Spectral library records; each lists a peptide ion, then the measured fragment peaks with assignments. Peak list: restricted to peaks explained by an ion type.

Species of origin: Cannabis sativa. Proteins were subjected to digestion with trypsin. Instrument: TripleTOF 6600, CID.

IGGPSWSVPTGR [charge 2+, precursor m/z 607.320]
Masse 127.085 Int. 85 internal GP-28 / Masse 155.081 Int. 52 internal GP / Masse 159.090 Int. 57 W immonium / Masse 171.116 Int. 24 b2 / Masse 175.118 Int. 28 y1 /
Masse 197.128 Int. 19 internal VP / Masse 212.101 Int. 24 internal GGP / Masse 228.136 Int. 57 b3 / Masse 232.136 Int. 19 y2 / Masse 333.182 Int. 33 y3 /
Masse 430.240 Int. 794 y4 / Masse 436.223 Int. 28 y8-18^2+ / Masse 458.201 Int. 24 internal PSWS / Masse 493.757 Int. 114 y9^2+ / Masse 522.267 Int. 24 y10^2+ /
Masse 529.306 Int. 262 y5 / Masse 550.772 Int. 24 y11^2+ / Masse 570.306 Int. 47 a6 / Masse 580.279 Int. 43 b6-18 / Masse 598.309 Int. 52 b6 /
Masse 616.342 Int. 999 y6 / Masse 766.391 Int. 24 b8-18 / Masse 784.394 Int. 52 b8 / Masse 802.422 Int. 410 y7 / Masse 871.451 Int. 28 y8-18 /
Masse 889.450 Int. 287 y8 / Masse 986.516 Int. 81 y9 / Masse 1043.517 Int. 85 y10 / Masse 1100.542 Int. 349 y11
Confidence: confident

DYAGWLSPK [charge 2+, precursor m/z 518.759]
Masse 129.102 Int. 16 y1-18 / Masse 136.076 Int. 122 Y immonium / Masse 147.113 Int. 22 y1 / Masse 159.092 Int. 51 W immonium / Masse 226.155 Int. 18 y2-18 /
Masse 244.108 Int. 21 internal GW / Masse 244.165 Int. 129 y2 / Masse 251.103 Int. 999 a2 / Masse 261.086 Int. 11 b2-18 / Masse 279.097 Int. 215 b2 /
Masse 315.146 Int. 17 internal AGW / Masse 331.198 Int. 168 y3 / Masse 350.133 Int. 42 b3 / Masse 407.152 Int. 13 b4 / Masse 426.269 Int. 11 y4-18 /
Masse 444.226 Int. 15 internal GWLS / Masse 444.277 Int. 46 y4 / Masse 565.238 Int. 10 a5 / Masse 593.238 Int. 10 b5 / Masse 630.362 Int. 45 y5 /
Masse 687.379 Int. 326 y6 / Masse 740.402 Int. 16 y7-18 / Masse 758.418 Int. 631 y7
Confidence: confident